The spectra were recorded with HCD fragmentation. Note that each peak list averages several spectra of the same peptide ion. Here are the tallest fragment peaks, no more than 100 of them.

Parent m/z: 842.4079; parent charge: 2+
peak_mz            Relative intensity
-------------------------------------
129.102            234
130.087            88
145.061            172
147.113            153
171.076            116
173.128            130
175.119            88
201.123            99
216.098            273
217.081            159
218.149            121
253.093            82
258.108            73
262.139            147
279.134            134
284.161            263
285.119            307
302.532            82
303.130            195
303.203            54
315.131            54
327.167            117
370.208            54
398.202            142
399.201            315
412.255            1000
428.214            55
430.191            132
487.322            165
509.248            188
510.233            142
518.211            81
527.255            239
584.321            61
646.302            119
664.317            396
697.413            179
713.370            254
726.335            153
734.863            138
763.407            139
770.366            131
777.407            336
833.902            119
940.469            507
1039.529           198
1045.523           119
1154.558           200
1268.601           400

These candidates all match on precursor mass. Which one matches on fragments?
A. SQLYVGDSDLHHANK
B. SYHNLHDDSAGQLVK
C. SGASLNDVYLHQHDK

SGASLNDVYLHQHDK, labeled C. The counts of b and y ions that match are 3 for A, 2 for B and 14 for C.

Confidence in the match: 0.99
Assigned peaks: {"940.469": "y7", "1268.601": "y10", "664.317": "y5", "777.407": "y6", "399.201": "y3", "285.119": "b4-H2O", "216.098": "b3", "527.255": "y4", "129.102": "y1-H2O", "1154.558": "y9", "1039.529": "y8", "303.130": "b4", "509.248": "y4-H2O", "145.061": "b2", "147.113": "y1", "726.335": "b8-H2O", "262.139": "y2", "398.202": "b5-H2O", "510.233": "y4-NH3", "734.863": "y12(2+)", "430.191": "int. SLND", "173.128": "int. SL-CO", "646.302": "y5-H2O", "833.902": "p-NH3(2+)", "201.123": "int. SL", "130.087": "y1-NH3", "253.093": "int. HD", "518.211": "int. HQHD"}